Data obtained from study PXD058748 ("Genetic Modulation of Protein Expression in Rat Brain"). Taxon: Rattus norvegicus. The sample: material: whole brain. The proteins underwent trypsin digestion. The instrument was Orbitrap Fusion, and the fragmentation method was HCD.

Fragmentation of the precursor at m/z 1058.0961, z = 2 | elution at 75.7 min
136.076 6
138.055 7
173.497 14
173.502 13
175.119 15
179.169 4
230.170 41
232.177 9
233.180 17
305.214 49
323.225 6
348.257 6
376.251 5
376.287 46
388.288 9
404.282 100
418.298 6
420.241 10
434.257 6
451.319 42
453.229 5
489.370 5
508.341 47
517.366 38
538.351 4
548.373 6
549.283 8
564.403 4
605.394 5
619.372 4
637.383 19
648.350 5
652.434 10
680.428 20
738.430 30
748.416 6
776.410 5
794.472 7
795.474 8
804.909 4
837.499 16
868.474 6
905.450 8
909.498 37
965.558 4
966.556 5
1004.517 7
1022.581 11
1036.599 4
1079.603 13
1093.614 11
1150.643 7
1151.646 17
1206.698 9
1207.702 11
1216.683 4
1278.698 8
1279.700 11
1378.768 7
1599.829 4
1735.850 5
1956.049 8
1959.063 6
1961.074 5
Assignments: 451.319 = y1 +K(+304.21); 508.341 = y2 +G; 637.383 = y3 +E; 738.430 = y4 +T; 837.499 = y5 +V; 965.558 = y6 +Q; 1036.599 = y7 +A; 1093.614 = y8 +G; 1206.698 = y9 +L; 404.282 = b1 +(+304.21)-V; 517.366 = b2 +L; 680.428 = b3 +Y; 794.472 = b4 +N; 909.498 = b5 +D; 1022.581 = b6 +L; 1079.603 = b7 +G; 1150.643 = b8 +A; 1278.698 = b9 +Q; 619.372 = y3-H2O; 376.287 = a1; 489.370 = a2; 652.434 = a3; 136.076 = imm Y; 305.214 = cleaved tag; 966.556 = y6 iso1; 1207.702 = y9 iso1; 1279.700 = b9 iso1
Match: (+304.21)-VLYNDLGAQVTEGK(+304.21) - 0.99
Molecular formula: C82[13C]14H157N19[15N]4O29
Precursor mass error: -4.4 ppm
Bond coverage: 13 of 13
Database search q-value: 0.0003
Residues the ladder does not order: none